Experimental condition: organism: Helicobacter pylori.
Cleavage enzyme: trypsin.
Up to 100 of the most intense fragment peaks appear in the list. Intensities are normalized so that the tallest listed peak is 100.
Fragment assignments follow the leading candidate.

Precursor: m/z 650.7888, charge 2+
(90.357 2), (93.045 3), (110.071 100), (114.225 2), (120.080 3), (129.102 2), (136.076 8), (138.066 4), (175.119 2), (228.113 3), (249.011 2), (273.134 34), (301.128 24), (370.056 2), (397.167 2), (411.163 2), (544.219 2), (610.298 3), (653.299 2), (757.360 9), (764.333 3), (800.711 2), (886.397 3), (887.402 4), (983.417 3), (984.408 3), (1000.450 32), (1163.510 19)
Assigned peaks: y1 +R 175.119, y5 610.298, y6 +F 757.360, y7 +E 886.397, y8 +N 1000.450, y9 +Y 1163.510, b2 +HY 301.128, b4 +NE 544.219, y8-NH3 983.417, b3-H2O 397.167, b6-NH3^2+ 411.163, a2 273.134, imm. H 110.071, imm. F 120.080, imm. Y 136.076, y7 M+1 887.402
Best match: HYNEFFSNSR (prob. 99%)
Modified residues: none; Chemical formula: C58H77N17O18; Precursor error: -0.2 ppm; Bonds covered: 6 of 9; Observed mass: 1299.563 Da; Stretches of unproven order: F6-S9